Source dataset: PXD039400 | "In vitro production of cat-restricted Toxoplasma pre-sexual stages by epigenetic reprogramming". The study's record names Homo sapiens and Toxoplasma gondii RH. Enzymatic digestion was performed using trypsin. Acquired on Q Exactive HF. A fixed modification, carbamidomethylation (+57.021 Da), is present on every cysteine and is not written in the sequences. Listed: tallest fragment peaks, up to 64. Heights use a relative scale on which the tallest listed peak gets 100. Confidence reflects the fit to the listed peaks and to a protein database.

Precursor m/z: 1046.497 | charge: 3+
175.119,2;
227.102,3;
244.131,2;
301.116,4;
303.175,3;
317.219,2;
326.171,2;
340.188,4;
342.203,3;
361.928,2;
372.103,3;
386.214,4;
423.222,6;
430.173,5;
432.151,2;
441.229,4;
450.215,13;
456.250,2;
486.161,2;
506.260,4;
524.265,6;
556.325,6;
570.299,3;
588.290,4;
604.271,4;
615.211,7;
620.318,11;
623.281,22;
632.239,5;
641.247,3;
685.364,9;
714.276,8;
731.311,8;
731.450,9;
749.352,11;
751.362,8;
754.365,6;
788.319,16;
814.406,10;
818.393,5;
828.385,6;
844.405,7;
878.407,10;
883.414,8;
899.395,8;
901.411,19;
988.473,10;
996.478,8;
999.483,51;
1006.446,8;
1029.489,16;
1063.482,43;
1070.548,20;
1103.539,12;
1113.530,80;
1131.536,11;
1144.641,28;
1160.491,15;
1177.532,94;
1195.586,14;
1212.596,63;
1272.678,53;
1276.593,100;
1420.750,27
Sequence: GNEMAEVLTEFPELTTVVNGQEEGIM[Oxidation]QR
Confidence in the match: 98%
Mods: oxidation on M26 | Explained intensity: 62% | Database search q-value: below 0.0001 | Protein match: H(+)-transporting two-sector ATPase (BN1205_077490, B6KAW0) | Neutral mass: 3136.469 Da
Explained peaks: 175.119 y1; 301.116 b3; 303.175 y2; 340.188 int PEL; 342.203 int EVL; 386.214 y3-64; 432.151 b4; 450.215 y3; 486.161 b5-17; 615.211 b6-17; 620.318 y5; 632.239 b6; 685.364 y6-64; 714.276 b7-17; 731.311 b7; 749.352 y6; 814.406 y7-64; 878.407 y7; 999.483 y9-64; 1006.446 y8; 1063.482 y9; 1113.530 y10-64; 1160.491 y10-17; 1177.532 y10; 1195.586 y21-17(2+); 1212.596 y11-64; 1276.593 y11